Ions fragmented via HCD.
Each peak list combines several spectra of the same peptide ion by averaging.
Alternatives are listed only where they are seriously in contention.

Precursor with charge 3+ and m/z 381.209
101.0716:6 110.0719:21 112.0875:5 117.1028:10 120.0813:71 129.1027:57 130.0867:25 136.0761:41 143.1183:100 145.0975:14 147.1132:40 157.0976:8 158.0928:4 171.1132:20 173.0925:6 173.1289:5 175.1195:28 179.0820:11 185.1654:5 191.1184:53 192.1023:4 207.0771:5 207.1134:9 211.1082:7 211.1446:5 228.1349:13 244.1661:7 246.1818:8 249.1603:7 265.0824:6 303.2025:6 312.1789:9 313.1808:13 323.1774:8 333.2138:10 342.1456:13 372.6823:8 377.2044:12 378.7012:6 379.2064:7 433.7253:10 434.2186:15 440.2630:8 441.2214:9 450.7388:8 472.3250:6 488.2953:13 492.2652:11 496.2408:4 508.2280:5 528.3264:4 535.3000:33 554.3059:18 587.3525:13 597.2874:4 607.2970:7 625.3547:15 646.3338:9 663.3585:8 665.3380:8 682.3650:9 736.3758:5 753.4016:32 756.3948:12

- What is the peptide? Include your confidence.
  GIAFAQNHGVK, 0.99

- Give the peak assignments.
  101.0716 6 Imm-Q
110.0719 21 Imm-H
112.0875 5 n/a
117.1028 10 n/a
120.0813 71 Imm-F
129.1027 57 y1-H2O
130.0867 25 y1-NH3
136.0761 41 n/a
143.1183 100 a2
145.0975 14 n/a
147.1132 40 y1
157.0976 8 int GV
158.0928 4 n/a
171.1132 20 b2
173.0925 6 n/a
173.1289 5 n/a
175.1195 28 n/a
179.0820 11 n/a
185.1654 5 n/a
191.1184 53 n/a
192.1023 4 n/a
207.0771 5 n/a
207.1134 9 n/a
211.1082 7 n/a
211.1446 5 n/a
228.1349 13 n/a
244.1661 7 n/a
246.1818 8 y2
249.1603 7 n/a
265.0824 6 n/a
303.2025 6 y3
312.1789 9 n/a
313.1808 13 n/a
323.1774 8 n/a
333.2138 10 n/a
342.1456 13 n/a
372.6823 8 n/a
377.2044 12 y7^2
378.7012 6 n/a
379.2064 7 n/a
433.7253 10 n/a
434.2186 15 n/a
440.2630 8 y4
441.2214 9 n/a
450.7388 8 y8^2
472.3250 6 n/a
488.2953 13 n/a
492.2652 11 n/a
496.2408 4 n/a
508.2280 5 n/a
528.3264 4 n/a
535.3000 33 n/a
554.3059 18 y5
587.3525 13 n/a
597.2874 4 n/a
607.2970 7 n/a
625.3547 15 n/a
646.3338 9 n/a
663.3585 8 n/a
665.3380 8 y6-NH3
682.3650 9 y6
736.3758 5 y7-NH3
753.4016 32 y7
756.3948 12 n/a